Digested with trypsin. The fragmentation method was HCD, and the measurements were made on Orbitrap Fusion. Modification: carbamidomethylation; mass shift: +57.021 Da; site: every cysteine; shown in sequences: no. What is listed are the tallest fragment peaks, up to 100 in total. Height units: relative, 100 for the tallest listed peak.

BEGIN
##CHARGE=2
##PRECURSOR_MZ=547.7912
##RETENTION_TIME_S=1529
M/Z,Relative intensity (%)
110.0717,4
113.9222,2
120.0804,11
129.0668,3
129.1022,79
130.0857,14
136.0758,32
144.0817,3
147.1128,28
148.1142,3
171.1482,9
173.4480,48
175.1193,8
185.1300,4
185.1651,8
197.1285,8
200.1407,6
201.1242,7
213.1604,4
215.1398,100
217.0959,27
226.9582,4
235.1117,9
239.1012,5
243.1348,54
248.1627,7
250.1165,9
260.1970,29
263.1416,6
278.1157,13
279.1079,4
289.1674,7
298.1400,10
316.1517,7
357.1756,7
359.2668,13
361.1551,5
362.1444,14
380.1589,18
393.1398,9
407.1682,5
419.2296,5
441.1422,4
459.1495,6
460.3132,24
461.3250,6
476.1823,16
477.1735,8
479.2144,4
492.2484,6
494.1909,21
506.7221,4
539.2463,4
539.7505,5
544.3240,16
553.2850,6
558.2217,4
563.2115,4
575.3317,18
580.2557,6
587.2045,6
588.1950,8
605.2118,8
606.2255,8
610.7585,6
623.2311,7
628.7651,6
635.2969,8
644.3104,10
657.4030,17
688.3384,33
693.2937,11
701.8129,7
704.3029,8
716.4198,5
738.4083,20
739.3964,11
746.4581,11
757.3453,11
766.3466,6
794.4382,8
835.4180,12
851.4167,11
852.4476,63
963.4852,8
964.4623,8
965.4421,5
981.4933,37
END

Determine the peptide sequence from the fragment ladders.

For the precursor at m/z 547.7912 in charge state 2+, the neutral mass is 1093.568 Da.

With water plus a proton (19.018) as the starting point, the y ladder from the C-terminus reads:
y1 147.1128: +128.0950 = K
y2 260.1970: +113.0842 = L/I
y3 359.2668: +99.0698 = V
y4 460.3132: +101.0464 = T
y5 575.3317: +115.0185 = D
y6 738.4083: +163.0766 = Y
y7 852.4476: +114.0393 = N
y8 981.4933: +129.0457 = E
Taking the last y ion from MH+ leaves 113.08 = L/I

The b-ion series, read from the N-terminus, with a start of 1.007 (one proton):
b2 243.1348: +242.1275 = a gap that fits E + L/I, or K + N (order open)
b3 357.1756: +114.0408 = N

The peptide assignment is IENYDTVLK, for which the calculated mass is 1093.566 Da. Caveat: nothing in these steps tells L from I.

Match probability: 0.99
Labelled peaks: 147.1128 is y1; 260.1970 is y2; 359.2668 is y3; 460.3132 is y4; 575.3317 is y5; 738.4083 is y6; 852.4476 is y7; 981.4933 is y8; 243.1348 is b2; 357.1756 is b3; 129.1022 is y1-H2O; 130.0857 is y1-NH3; 835.4180 is y7-NH3; 963.4852 is y8-H2O; 964.4623 is y8-NH3; 215.1398 is a2; 298.1400 is int. DTV-H2O; 316.1517 is int. DTV; 393.1398 is int. NYD; 479.2144 is int. YDTV; 494.1909 is int. NYDT; 136.0758 is Y immonium; 148.1142 is y1 iso1